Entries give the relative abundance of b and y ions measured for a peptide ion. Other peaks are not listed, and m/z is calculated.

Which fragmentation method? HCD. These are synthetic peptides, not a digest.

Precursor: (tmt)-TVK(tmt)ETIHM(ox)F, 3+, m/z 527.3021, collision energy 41
166.086 → 0.03 y1
313.122 → 0.04 y2
331.218 → 0.03 b1
394.276 → 0.07 b3++
430.286 → 0.02 b2
450.181 → 0.01 y3
458.797 → 0.29 b4++
509.321 → 1.00 b5++
565.863 → 0.49 b6++
634.392 → 0.03 b7++
916.587 → 0.02 b4
1017.634 → 0.05 b5
1130.719 → 0.01 b6

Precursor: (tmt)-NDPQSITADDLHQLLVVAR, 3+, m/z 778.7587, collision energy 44
175.119 → 0.33 y1
246.156 → 0.05 y2
344.213 → 0.14 b1
345.224 → 0.06 y3
444.293 → 0.08 y4
459.240 → 1.00 b2
468.293 → 0.03 y8++
556.293 → 0.09 b3
557.377 → 0.11 y5
670.461 → 0.20 y6
684.351 → 0.20 b4
771.383 → 0.24 b5
798.520 → 0.29 y7
884.468 → 0.07 b6
935.578 → 0.11 y8
985.515 → 0.04 b7
1048.663 → 0.07 y9
1163.690 → 0.03 y10
1171.579 → 0.04 b9
1278.716 → 0.04 y11
1286.606 → 0.13 b10
1349.754 → 0.04 y12
1399.690 → 0.04 b11
1450.801 → 0.05 y13

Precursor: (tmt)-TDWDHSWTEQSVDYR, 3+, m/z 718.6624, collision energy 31
175.119 → 0.13 y1
331.218 → 0.01 b1
338.182 → 1.00 y2
442.709 → 0.40 b5++
446.245 → 0.17 b2
453.209 → 0.04 y3
486.225 → 0.41 b6++
552.278 → 0.03 y4
579.264 → 0.08 b7++
629.788 → 0.04 b8++
632.324 → 0.03 b3
639.310 → 0.11 y5
694.309 → 0.08 b9++
704.318 → 0.04 y11++
747.351 → 0.52 b4
758.339 → 0.06 b10++
767.368 → 0.10 y6
801.855 → 0.02 b11++
884.410 → 0.07 b5
896.411 → 0.12 y7
908.902 → 0.07 b13++
971.442 → 0.04 b6
997.458 → 0.20 y8
1183.538 → 0.09 y9
1270.570 → 0.05 y10